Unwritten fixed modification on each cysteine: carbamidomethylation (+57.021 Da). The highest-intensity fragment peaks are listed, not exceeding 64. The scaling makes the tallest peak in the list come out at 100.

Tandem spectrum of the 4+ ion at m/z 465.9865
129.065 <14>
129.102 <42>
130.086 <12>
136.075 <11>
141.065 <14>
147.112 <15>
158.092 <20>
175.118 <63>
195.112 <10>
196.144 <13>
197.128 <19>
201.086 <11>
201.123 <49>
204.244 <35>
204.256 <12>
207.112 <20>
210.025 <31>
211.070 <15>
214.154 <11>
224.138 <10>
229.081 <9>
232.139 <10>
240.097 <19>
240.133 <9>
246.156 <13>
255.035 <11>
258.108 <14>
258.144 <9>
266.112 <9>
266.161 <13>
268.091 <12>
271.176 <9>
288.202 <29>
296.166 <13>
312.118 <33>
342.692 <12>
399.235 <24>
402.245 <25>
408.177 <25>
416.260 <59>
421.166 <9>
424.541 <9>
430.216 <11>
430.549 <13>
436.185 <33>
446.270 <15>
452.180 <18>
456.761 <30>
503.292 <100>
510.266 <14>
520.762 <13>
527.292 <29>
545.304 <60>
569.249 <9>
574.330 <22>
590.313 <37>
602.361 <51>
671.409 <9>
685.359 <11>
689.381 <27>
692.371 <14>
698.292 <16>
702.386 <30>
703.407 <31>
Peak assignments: 175.118 y1 +R, 288.202 y2 +L, 416.260 y3 +Q, 545.304 y4 +E, 692.371 y5 +F, 266.161 b2 +HK, 520.762 b8 2+, 158.092 y1-NH3, 271.176 y2-NH3, 399.235 y3-NH3, 527.292 y4-H2O
Suggested sequence: HKLEM[Oxidation]EKQEFEQLR 98%
PTMs: oxidation on M5 | Molecular formula: C80H129N23O26S | Monoisotopic mass: 1859.9200 Da | Intensity explained: 24% | Bonds covered: 7 of 13 | Protein: Nexilin (Nexn, Q7TPW1) | Residues: 330-343 | Residues the ladder does not order: H1-K2, L3-Q8

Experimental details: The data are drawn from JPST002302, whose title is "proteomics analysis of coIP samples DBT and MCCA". This sample is of Mus musculus origin. Experimental condition: genotype: wild type; treatment: anti-MCCA antibody pull-down. Protein digestion was performed with trypsin. MS instrument: Q Exactive | fragmentation: HCD.